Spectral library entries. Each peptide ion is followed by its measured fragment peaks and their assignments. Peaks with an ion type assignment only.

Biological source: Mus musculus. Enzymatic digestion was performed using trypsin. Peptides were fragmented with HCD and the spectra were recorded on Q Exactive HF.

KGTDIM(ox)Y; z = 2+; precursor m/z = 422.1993
136.076 [999] imm. Y
182.082 [400] y1
384.188 [201] b4-H2O
402.198 [296] b4
487.287 [195] a5
497.272 [134] b5-H2O
515.283 [657] b5
598.322 [177] b6-CH4SO
Confidence: high, 98%